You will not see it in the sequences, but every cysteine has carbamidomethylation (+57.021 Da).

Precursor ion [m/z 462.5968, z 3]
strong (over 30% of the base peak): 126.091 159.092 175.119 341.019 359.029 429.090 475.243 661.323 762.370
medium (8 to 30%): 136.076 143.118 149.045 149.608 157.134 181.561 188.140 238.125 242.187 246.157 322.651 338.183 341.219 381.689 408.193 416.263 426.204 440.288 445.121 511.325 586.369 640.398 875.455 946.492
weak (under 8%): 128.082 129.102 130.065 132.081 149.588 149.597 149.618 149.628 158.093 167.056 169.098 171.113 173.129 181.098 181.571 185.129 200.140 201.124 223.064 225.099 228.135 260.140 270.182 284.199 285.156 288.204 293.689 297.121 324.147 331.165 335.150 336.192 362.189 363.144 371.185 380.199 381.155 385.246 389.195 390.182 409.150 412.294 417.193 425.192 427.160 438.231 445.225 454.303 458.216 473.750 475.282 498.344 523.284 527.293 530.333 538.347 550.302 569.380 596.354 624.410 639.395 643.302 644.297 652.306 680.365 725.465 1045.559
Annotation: 175.119 (y1), 338.183 (y2), 475.243 (y3), 238.125 (y3²⁺), 661.323 (y4), 331.165 (y4²⁺), 762.370 (y5), 381.689 (y5²⁺), 875.455 (y6), 438.231 (y6²⁺), 946.492 (y7), 473.750 (y7²⁺), 1045.559 (y8), 523.284 (y8²⁺), 341.219 (b2), 171.113 (b2²⁺), 440.288 (b3), 511.325 (b4), 624.410 (b5), 158.093 (y1-NH3), 458.216 (y3-NH3), 644.297 (y4-NH3), 322.651 (y4-NH3²⁺), 143.118 (a1), 412.294 (a3), 157.134 (internal AL-CO), 185.129 (internal AL), 242.187 (internal K[Acetyl]V-CO), 270.182 (internal K[Acetyl]V), 284.199 (internal VAL), 324.147 (internal WH), 385.246 (internal VALT), 425.192 (internal TWH), 454.303 (internal K[Acetyl]VAL), 126.091 (Imm-K(ac)-NH3), 136.076 (Imm-Y), 159.092 (Imm-W)
Sequence: K[Acetyl]K[Acetyl]VALTWHYR - very likely
Calculated monoisotopic mass: 1384.7616 Da
Bond coverage: 8 of 9
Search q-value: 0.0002
From protein: Trehalose-phosphatase (TPS2, P31688)
Location: 687-696
Species: Saccharomyces cerevisiae
Precursor neutral mass: 1384.769 Da
Order not fixed by the main ion series: none

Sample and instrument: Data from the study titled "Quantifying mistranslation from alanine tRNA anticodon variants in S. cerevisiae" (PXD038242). The sample is from Saccharomyces cerevisiae. The study measures how much alanine is wrongly incorporated into yeast proteins when cells express one of 57 alanine tRNAs with altered anticodons. Each strain carries a single-copy plasmid with one tRNA variant under doxycycline induction, and the proteome is analysed by LC-MS/MS to detect substitutions of the codon-specified amino acid by alanine. Bead-beating lysis, reduction/alkylation, LysC digestion (or Sulfo-NHS acetylation plus trypsin for Lys variants), C18 stage-tip desalting; C18 nanoLC 95-min gradient, Orbitrap Eclipse data-dependent HCD MS/MS. Sample conditions: material: cells; medium: medium lacking leucine and uracil. Protein digestion was performed with trypsin. Acquisition details: instrument Orbitrap Eclipse, fragmentation HCD.